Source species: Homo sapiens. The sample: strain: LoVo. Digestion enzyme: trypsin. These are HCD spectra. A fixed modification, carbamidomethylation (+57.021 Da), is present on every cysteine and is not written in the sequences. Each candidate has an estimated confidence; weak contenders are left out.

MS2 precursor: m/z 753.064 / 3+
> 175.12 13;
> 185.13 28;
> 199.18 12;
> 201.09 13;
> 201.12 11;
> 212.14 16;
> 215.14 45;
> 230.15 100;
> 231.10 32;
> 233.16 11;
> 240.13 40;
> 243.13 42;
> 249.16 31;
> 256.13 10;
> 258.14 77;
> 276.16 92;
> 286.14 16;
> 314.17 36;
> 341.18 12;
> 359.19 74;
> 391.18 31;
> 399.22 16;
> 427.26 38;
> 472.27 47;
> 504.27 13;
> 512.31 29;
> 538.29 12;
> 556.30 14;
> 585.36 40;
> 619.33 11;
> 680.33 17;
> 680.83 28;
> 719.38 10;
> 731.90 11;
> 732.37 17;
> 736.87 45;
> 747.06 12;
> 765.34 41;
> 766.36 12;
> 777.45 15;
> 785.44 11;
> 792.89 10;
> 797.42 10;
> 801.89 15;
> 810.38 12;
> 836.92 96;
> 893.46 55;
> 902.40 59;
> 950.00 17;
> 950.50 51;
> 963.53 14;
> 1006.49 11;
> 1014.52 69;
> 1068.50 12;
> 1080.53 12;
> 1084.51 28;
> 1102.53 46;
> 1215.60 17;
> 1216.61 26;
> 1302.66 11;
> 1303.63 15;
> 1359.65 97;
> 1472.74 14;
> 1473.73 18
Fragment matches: 276.16: y2; 391.18: y3; 504.27: y4; 765.34: y6; 902.40: y7; 1102.53: y9; 1215.60: y10; 1302.66: y11; 1359.65: y12; 680.33: y12++; 1472.74: y13; 736.87: y13++; 836.92: y15++; 893.46: y16++; 950.00: y17++; 1014.52: y18++; 719.38: y19+++; 230.15: b2; 359.19: b3; 472.27: b4; 585.36: b5; 785.44: b7; 258.14: y2-H2O; 1084.51: y9-H2O; 792.89: y14-NH3++; 212.14: b2-H2O; 341.18: b3-H2O; 747.06: p-H2O+++; 185.13: IA internal; 201.09: AE internal; 201.12: SL internal; 215.14: TI internal; 243.13: EL internal; 314.17: IAE internal; 427.26: ELIA internal; 680.83: y12++ M+1
Peptide call: TKELIAEIGSLSLHCTIDEK
Probability: 0.99
PTMs: only the fixed ones
Backbone bonds with an ion: 15 of 19